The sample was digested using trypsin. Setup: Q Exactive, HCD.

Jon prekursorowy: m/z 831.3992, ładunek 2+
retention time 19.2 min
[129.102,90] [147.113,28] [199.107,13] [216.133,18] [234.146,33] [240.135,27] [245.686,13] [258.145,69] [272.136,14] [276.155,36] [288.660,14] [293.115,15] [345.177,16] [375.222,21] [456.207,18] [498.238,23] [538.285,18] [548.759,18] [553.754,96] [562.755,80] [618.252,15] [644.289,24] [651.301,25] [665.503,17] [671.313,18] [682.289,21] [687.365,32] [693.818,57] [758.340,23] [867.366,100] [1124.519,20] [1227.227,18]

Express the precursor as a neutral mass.
1660.784 Da; that is (m/z − 1.00728) times 2.

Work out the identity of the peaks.
y(1) +K at 147.113, y(2) +E at 276.155, y(3) +V at 375.222, y(4) +Y at 538.285, b(2) +RD at 272.136, b(5) +NQH at 651.301, b(7) +TD at 867.366, b(8)^2 +K at 498.238, b(9) +E at 1124.519, b(9)^2 at 562.755, b(10)^2 +Y at 644.289, b(11)^2 +V at 693.818, b(12)^2 +E at 758.340, y(1)-H2O at 129.102, y(2)-H2O at 258.145, b(9)-H2O^2 at 553.754, internal EY at 293.115, internal TDK at 345.177

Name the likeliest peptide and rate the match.
RDNQHTDKEYVEK
Probability: 99%
Also possible: none close

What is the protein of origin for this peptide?
Small ribosomal subunit protein uS5 (rpsE, Q73PL5), residues 9 to 21.

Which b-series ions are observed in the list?
b2, b5, b7, b8, b9, b10, b11 and b12.